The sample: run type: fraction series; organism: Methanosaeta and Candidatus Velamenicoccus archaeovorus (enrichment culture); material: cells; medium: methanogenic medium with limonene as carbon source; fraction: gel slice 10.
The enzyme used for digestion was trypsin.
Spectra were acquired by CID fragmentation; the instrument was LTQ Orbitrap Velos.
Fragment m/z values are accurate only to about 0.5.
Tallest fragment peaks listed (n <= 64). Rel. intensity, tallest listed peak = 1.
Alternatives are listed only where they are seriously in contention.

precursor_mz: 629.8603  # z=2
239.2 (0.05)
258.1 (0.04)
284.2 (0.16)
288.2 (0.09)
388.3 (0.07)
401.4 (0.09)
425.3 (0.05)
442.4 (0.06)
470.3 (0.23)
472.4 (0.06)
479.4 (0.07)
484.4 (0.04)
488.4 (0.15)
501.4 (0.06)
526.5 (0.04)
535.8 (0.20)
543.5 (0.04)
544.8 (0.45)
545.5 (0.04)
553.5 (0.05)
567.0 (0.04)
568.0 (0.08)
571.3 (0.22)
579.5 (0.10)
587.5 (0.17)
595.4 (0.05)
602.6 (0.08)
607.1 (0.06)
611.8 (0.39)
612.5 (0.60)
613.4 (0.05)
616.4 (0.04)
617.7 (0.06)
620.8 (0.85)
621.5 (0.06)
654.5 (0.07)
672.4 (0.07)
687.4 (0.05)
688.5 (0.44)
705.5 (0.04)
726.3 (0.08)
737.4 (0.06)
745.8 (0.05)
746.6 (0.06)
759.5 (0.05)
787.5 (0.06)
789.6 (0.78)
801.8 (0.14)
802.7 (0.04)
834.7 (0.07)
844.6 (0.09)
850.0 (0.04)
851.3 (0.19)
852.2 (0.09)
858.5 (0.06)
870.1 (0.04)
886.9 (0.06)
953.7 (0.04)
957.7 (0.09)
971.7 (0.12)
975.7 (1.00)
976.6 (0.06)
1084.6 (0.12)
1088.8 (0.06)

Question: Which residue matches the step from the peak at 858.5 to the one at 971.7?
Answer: The step is 113.2; leucine or isoleucine (L/I) has residue mass 113.1 and matches it.

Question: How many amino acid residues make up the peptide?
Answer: 11 residues long.

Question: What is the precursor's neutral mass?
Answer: Computed: 1257.706 Da. Method: (m/z − 1.00728) × 2.

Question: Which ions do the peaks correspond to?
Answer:
- b(3), 284.2
- y(2), 288.2
- y(3), 401.4
- a(4), 442.4
- b(4), 470.3
- y(4), 472.4
- y(8)(2+), 488.4
- y(9)-18(2+), 535.8
- y(9)(2+), 544.8
- b(5)-18, 553.5
- b(5), 571.3
- y(5), 587.5
- p-18(2+), 620.8
- b(6)-18, 654.5
- b(6), 672.4
- y(6), 688.5
- a(7), 759.5
- b(7), 787.5
- y(7), 789.6
- b(8), 858.5
- b(9)-18, 953.7
- y(8)-18, 957.7
- b(9), 971.7
- y(8), 975.7
- y(8) iso1, 976.6
- b(10), 1084.6
- y(9), 1088.8

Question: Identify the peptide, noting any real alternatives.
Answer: GLIWTTDALLR, probability 99%

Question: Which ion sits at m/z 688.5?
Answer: The ion y(6) gives the peak at m/z 688.5; it corresponds to the last 6 residues (TDALLR), charge 1+.

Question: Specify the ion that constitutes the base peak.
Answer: The signal at m/z 975.7 is annotated y(8): the last 8 residues (WTTDALLR), charge 1+.